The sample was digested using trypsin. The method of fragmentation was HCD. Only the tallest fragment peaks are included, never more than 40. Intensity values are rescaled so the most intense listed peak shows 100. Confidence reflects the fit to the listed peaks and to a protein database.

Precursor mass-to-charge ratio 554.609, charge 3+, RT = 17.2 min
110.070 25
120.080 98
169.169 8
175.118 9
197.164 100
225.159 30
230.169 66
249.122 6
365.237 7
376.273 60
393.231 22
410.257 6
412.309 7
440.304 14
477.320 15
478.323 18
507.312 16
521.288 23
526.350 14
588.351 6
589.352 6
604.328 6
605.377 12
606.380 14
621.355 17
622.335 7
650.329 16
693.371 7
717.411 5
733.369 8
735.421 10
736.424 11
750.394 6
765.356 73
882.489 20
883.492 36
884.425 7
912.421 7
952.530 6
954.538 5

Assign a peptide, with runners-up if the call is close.
[+229.1629]-YQEDFENMK[+229.1629] (confident)

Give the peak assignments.
120.080 -> immonium F; 765.356 -> b4+; 230.169 -> cleaved tag; 376.273 -> y1+; 521.288 -> b2+; 393.231 -> b1+; 621.355 -> y3+; 650.329 -> b3+; 507.312 -> y2+; 733.369 -> y4-NH3+; 912.421 -> b5+; 884.425 -> a5+; 622.335 -> a3+; 365.237 -> a1+; 750.394 -> y4+; 604.328 -> y3-NH3+

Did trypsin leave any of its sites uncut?
No, none.